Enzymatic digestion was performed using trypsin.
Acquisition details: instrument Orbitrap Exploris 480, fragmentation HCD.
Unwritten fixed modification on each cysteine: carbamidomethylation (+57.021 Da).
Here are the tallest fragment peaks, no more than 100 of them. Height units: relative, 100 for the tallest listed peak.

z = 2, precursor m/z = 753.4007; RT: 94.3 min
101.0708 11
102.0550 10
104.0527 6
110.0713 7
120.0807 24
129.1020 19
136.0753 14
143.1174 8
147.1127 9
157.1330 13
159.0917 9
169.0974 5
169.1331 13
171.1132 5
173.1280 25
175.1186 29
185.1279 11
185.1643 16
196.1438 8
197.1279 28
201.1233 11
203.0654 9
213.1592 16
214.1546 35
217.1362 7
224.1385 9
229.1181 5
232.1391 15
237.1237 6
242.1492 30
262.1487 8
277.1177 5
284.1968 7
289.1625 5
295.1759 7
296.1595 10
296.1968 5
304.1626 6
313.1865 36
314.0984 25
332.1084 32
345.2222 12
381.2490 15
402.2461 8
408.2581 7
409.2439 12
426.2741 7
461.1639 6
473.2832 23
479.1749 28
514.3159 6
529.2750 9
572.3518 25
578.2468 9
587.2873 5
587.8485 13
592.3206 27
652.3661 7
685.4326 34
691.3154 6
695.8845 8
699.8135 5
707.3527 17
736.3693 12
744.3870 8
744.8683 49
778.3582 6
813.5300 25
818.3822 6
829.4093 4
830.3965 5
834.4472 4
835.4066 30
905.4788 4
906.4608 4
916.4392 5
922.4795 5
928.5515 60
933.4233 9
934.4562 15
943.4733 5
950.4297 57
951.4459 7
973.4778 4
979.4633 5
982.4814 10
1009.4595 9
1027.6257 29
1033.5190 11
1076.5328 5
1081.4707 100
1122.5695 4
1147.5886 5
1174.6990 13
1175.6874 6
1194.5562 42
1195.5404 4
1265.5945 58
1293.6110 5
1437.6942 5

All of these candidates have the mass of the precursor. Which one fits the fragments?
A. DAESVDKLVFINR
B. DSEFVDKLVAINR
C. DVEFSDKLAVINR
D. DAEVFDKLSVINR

Candidate B. Tally of matched b and y ions: 4 for A, 20 for B, 10 for C and 4 for D.

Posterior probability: 99%
Fragment matches: immonium E (102.0550), immonium F (120.0807), y1 (175.1186), b2 (203.0654), int LVA (284.1968), y2 (289.1625), b3-H2O (314.0984), b3 (332.1084), y3 (402.2461), b4-H2O (461.1639), y4 (473.2832), b4 (479.1749), y9^2 (514.3159), y5 (572.3518), b5 (578.2468), y10^2 (587.8485), y11^2 (652.3661), y6 (685.4326), y12^2 (695.8845), precursor-H2O^2 (744.3870), y7 (813.5300), a8 (906.4608), b8-H2O (916.4392), y8 (928.5515), b8 (934.4562), y9 (1027.6257), b9 (1033.5190), y10 (1174.6990)
Probably co-isolated: QLAIMDQDGFNVR [z=2] - b2 (242.1492), b3 (313.1865), b4 (426.2741), y5 (592.3206), y7 (835.4066), y8 (950.4297), y9 (1081.4707), y10 (1194.5562), y11 (1265.5945)